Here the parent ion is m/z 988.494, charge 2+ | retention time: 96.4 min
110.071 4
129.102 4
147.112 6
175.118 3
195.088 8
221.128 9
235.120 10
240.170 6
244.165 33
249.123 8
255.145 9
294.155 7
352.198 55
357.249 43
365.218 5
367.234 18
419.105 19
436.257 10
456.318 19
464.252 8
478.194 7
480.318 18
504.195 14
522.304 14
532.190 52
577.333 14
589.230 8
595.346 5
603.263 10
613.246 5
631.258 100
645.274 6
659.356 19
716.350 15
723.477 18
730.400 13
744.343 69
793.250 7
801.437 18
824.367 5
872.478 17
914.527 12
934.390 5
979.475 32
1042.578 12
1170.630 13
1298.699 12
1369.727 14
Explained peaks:
y3 352.198
p-H2O++ 979.475
y6 659.356
y8 801.437
y13 1369.727
y5 522.304
y11 1170.630
y7 730.400
y12 1298.699
y9 914.527
y10 1042.578
y2 255.145
a2 221.128
b5-H2O 589.230
b2 249.123
b4 478.194
b8 934.390
imm. H 110.071
Candidates, best first:
1) TFNDEAQQQLAAHGLPHV	fairly high
Modifications: none
Chemical formula: C86H130N26O28
Intensity explained: 32%
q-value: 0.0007
Observed mass: 1974.973 Da
Cleavage: one end was not made by the enzyme
Residues the ladder does not order: T1-F2, N3-D4, G14-L15, H17-V18

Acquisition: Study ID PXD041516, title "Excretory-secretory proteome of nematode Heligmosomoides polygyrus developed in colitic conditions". Source species: Heligmosomoides polygyrus bakeri. Experimental condition: material: excretory-secretory products; time: L4 stage (6 days post infection). Proteins were cut into peptides with trypsin. MS used: LTQ Orbitrap Elite.